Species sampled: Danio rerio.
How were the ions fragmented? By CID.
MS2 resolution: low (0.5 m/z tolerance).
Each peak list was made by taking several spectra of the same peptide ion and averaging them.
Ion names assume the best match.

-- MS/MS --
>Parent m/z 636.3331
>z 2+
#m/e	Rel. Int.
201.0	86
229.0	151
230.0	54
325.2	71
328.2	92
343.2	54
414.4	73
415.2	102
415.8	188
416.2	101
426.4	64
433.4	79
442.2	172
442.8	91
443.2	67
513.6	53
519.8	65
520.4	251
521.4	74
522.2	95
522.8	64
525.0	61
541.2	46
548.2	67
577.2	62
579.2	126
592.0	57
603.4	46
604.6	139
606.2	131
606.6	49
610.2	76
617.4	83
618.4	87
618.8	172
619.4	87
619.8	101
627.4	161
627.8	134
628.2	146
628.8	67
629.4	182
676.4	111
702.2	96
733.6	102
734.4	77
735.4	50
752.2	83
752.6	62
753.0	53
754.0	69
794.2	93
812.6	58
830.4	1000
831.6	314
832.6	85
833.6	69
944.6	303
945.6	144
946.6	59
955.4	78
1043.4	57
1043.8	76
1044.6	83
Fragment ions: a2 201.0 | b2 229.0 | b3 328.2 | a4 414.4 | y4-18 415.2 | y9^2 415.8 | y4 433.4 | b4 442.2 | y5 520.4 | b5-17 522.2 | b6-17 579.2 | prec-18^2 627.4 | y7 676.4 | y8 733.6 | b8 752.6 | y9-18 812.6 | y9 830.4 | y9+i 831.6 | y10 944.6 | y10+i 945.6
Ranking:
* VEVNPGGVSGQTK [0.99]
Mods: none
Molecular formula: C53H90N16O20
Calculated monoisotopic mass: 1270.6517 Da
Matched intensity: 51%
Residues the ladder does not order: V1-E2, G7-V8, G10-K13